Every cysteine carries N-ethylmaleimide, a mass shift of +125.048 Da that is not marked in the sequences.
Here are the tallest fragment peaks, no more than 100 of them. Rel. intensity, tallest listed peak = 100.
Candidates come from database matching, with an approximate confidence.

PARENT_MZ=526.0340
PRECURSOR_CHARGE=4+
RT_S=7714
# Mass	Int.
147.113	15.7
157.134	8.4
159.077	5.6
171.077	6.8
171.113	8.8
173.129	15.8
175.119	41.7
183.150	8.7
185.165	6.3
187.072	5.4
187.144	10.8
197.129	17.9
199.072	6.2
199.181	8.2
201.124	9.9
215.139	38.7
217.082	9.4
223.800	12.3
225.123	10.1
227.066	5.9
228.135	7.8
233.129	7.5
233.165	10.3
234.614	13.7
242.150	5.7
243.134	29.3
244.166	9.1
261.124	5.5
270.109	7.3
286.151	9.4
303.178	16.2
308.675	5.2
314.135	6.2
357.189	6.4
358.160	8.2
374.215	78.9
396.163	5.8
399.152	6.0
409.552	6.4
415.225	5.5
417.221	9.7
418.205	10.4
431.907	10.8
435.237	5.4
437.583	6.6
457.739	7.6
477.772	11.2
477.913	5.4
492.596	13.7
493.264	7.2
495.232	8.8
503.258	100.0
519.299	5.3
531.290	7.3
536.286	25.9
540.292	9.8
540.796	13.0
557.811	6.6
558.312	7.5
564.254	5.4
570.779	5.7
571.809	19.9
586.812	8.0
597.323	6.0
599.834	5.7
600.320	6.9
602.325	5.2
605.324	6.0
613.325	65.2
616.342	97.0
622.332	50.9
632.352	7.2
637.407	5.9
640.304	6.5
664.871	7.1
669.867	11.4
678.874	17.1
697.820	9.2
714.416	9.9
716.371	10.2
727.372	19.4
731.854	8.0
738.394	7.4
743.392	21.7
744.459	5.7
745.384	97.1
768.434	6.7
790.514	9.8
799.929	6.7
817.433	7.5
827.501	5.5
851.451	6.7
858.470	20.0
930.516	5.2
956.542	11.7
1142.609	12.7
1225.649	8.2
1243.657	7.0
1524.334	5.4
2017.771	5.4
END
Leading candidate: KKIQSELEDATIELEAQR - 0.99
Chemical formula: C89H153N25O33
Theoretical neutral mass: 2100.1063 Da
Error: +0.3 ppm
Share of listed intensity explained: 65%
Taxon: Drosophila melanogaster
Order not shown by the fragments: K1-E6
Assigned peaks: 175.12 = y1 | 303.18 = y2 | 374.22 = y3 | 503.26 = y4 | 616.34 = y5 | 308.68 = y5++ | 745.38 = y6 | 858.47 = y7 | 714.42 = b6 | 827.50 = b7 | 956.54 = b8 | 536.29 = b9++ | 1142.61 = b10 | 571.81 = b10++ | 1243.66 = b11 | 622.33 = b11++ | 415.23 = b11+++ | 678.87 = b12++ | 743.39 = b13++ | 799.93 = b14++ | 600.32 = b16+++ | 286.15 = y2-NH3 | 357.19 = y3-NH3 | 727.37 = y6-H2O | 1225.65 = b11-H2O | 613.33 = b11-H2O++ | 669.87 = b12-H2O++ | 159.08 = int DA-CO | 187.07 = int DA | 187.14 = int TI-CO | 197.13 = int TI-H2O | 199.07 = int SE-H2O | 215.14 = int TI | 217.08 = int SE | 225.12 = int EL-H2O | 242.15 = int IQ | 243.13 = int EL | 358.16 = int LED

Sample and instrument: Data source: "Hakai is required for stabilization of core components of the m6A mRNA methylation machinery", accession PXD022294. The specimen is from Drosophila melanogaster. The proteins underwent trypsin digestion. The fragmentation method was HCD, and the measurements were made on Q Exactive Plus.